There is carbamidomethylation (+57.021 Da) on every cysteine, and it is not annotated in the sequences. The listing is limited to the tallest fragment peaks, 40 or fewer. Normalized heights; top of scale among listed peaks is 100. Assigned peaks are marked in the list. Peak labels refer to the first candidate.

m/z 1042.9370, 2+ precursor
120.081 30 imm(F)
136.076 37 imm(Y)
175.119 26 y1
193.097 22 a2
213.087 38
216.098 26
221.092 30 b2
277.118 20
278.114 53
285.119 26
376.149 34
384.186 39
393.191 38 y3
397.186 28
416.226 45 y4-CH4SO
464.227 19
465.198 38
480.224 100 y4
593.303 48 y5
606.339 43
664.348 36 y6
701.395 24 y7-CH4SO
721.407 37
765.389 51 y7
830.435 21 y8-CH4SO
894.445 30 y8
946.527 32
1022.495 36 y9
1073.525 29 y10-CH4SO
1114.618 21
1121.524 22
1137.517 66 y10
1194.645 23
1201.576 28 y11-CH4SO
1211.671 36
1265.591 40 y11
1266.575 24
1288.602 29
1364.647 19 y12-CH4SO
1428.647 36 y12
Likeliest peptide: YGFCEYQDQETALSAM[+15.9949]R (prob. 99%)
Formula: C88H129N23O32S2
Monoisotopic mass: 2083.8615 Da
Share of listed intensity explained: 58%
Backbone bonds with an ion: 12 of 16
Order taken from the database: Y1-G2, F3-E5, A15-M16

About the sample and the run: The sample under study is from Homo sapiens. Fragmentation technique: HCD.